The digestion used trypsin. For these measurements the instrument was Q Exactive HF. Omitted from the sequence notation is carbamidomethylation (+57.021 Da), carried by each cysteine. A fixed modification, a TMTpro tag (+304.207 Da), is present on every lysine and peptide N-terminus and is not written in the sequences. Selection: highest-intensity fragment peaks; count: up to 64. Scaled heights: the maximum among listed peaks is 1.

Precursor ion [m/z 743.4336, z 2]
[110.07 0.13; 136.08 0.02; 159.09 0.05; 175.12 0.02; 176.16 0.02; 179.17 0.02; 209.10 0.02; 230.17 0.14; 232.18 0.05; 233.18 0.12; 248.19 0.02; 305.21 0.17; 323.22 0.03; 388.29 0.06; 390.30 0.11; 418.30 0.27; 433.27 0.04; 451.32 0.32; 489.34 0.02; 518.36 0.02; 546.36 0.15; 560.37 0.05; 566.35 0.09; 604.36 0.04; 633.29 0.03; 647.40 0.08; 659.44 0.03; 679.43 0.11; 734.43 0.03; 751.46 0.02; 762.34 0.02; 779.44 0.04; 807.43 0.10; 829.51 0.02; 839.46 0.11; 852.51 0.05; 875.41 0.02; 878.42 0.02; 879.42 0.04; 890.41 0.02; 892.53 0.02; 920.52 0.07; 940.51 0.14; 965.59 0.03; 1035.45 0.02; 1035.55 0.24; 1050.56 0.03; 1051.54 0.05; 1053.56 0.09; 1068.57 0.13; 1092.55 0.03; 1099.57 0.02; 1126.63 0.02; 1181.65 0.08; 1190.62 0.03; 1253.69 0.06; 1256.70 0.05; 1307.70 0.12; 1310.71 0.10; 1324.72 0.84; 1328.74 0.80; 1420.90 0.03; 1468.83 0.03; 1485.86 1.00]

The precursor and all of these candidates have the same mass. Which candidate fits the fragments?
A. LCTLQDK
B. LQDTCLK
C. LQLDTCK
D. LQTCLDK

The answer is D. Matches (b and y ions) = 6 for A, 6 for B, 7 for C and 12 for D.

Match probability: 0.99
What each peak is: 305.21 [whole tag] | 390.30 [a1] | 418.30 [b1] | 451.32 [y1] | 518.36 [a2] | 546.36 [b2] | 566.35 [y2] | 647.40 [b3] | 679.43 [y3] | 734.43 [p-H2O++] | 779.44 [a4] | 807.43 [b4] | 839.46 [y4] | 892.53 [a5] | 920.52 [b5] | 940.51 [y5] | 1035.55 [b6] | 1050.56 [y6-H2O] | 1051.54 [y6-NH3] | 1068.57 [y6] | 1485.86 [p]